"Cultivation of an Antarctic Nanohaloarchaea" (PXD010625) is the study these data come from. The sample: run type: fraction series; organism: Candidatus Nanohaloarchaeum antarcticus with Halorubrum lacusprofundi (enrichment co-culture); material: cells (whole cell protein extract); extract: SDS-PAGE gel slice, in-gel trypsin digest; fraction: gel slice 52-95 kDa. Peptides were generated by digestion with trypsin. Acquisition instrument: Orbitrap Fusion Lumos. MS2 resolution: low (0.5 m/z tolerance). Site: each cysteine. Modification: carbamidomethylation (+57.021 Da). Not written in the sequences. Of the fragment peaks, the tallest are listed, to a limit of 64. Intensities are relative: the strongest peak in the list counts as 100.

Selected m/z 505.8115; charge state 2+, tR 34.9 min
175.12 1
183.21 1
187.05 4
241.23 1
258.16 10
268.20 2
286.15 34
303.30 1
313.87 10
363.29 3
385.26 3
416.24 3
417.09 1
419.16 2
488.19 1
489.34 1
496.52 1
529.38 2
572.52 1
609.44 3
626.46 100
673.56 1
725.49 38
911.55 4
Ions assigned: 626.46 y5, 725.49 y6, 286.15 b2, 258.16 a2, 313.87 y5^2+, 911.55 y7, 416.24 y3, 609.44 y5-NH3, 363.29 y6^2+, 385.26 b3, 268.20 b2-H2O, 529.38 y4, 175.12 y1
Candidates: {"VWVPIIQR": "99%"}
Modified residues: none
Molecular formula: C49H79N13O10
Share of listed intensity explained: 93%
Cleavages seen: 6 of 7
Residues the ladder does not order: I6-Q7